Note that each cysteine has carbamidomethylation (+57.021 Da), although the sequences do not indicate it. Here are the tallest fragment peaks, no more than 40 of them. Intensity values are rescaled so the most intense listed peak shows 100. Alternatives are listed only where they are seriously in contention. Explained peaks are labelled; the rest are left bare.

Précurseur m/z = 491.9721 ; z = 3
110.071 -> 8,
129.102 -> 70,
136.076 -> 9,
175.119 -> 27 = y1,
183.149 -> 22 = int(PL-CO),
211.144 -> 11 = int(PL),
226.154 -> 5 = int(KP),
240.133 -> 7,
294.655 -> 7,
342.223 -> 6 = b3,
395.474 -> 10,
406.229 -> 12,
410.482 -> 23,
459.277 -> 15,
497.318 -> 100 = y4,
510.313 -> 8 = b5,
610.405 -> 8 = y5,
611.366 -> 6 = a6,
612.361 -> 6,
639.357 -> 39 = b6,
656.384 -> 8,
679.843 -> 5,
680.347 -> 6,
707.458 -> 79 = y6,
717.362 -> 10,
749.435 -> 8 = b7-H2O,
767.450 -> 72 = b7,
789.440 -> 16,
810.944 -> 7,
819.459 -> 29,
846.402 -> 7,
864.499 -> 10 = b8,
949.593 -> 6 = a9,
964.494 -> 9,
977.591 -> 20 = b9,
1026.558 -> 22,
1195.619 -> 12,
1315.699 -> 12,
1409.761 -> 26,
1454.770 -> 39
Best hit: GRKPAEKPLPKPR (prob. 0.99)
Modifications: none
Chemical formula: C66H116N22O16
Precursor mass error: +0.3 ppm
Protein match: Hepatoma-derived growth factor-related protein 2 (HDGFL2, Q7Z4V5)
Location: 276-288
Taxon: Homo sapiens
Measured neutral mass: 1472.894 Da

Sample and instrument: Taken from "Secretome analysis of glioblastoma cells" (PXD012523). organism=Homo sapiens. Conditions of this sample: strain: LN308 glioblastoma cell line; material: conditioned medium (secretome); medium: serum-free DMEM; extract: ethanol-precipitated proteins, tryptic digest. Digest: trypsin. MS used: Q Exactive.